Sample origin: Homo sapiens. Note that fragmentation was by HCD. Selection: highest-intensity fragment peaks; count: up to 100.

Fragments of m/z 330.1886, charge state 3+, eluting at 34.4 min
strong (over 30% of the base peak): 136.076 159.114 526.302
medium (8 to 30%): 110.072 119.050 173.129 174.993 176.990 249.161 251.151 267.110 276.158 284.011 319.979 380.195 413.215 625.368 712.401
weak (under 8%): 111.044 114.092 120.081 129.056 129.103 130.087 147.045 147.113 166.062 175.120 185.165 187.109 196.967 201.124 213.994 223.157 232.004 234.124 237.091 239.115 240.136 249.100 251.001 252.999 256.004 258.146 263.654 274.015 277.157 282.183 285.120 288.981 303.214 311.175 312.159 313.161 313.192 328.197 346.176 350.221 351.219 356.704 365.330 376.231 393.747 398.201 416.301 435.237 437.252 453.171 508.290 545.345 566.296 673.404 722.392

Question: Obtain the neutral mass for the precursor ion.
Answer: 987.544 Da [(m/z − 1.00728) × 3].

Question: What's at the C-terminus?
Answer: Lysine, K.

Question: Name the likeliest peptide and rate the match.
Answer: YLSVIHEK
Chance of being right: 0.99

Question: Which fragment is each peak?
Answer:
147.113 y1
276.158 y2
413.215 y3
526.302 y4
263.654 y4 2+
625.368 y5
313.192 y5 2+
712.401 y6
356.704 y6 2+
277.157 b2
129.103 y1-H2O
130.087 y1-NH3
258.146 y2-H2O
508.290 y4-H2O
346.176 b3-H2O
249.161 a2
159.114 internal SV-CO
173.129 internal LS-CO
187.109 internal SV
201.124 internal LS
223.157 internal IH-CO
239.115 internal HE-CO
249.100 internal HE-H2O
251.151 internal IH
267.110 internal HE
350.221 internal VIH
380.195 internal IHE
437.252 internal SVIH
110.072 imm(H)
136.076 imm(Y)

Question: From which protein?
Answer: Coiled-coil domain-containing protein 27 (CCDC27, Q2M243), residues 230 to 237.

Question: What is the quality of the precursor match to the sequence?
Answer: Since the calculated m/z is 330.1869, the error works out to +5.1 ppm.

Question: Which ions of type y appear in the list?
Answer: y1, y2, y3, y4, y5 and y6.